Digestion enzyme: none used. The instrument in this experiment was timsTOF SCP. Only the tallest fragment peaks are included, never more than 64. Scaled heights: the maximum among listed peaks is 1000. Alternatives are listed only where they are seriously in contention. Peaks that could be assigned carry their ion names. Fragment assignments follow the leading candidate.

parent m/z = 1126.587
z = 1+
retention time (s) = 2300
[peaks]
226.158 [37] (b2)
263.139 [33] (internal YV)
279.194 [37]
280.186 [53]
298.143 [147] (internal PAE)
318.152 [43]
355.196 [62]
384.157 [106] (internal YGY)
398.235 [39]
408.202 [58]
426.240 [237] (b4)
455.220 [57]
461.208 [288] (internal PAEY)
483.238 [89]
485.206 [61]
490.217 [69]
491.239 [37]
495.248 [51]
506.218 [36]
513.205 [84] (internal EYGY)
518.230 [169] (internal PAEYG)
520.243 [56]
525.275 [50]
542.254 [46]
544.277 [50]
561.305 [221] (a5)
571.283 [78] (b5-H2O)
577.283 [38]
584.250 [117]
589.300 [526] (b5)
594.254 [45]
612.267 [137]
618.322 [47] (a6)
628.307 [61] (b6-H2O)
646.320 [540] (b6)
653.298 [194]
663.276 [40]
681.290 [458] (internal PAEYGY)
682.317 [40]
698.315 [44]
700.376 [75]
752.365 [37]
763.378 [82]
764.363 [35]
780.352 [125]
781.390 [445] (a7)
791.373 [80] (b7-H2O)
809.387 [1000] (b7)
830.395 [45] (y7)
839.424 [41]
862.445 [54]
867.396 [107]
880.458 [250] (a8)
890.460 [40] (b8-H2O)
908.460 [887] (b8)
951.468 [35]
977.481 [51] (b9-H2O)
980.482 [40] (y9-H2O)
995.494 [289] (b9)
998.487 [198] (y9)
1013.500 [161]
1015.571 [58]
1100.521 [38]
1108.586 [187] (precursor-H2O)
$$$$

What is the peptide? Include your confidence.
1. KPAEYGYVSL - 99%

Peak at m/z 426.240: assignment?
Ion b4 is the peak at m/z 426.240: the first 4 residues (KPAE), charge 1+.

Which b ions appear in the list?
b2, b4, b5, b6, b7, b8 and b9.

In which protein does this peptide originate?
CCAAT/enhancer-binding protein beta (CEBPB, P17676), residues 133 to 142.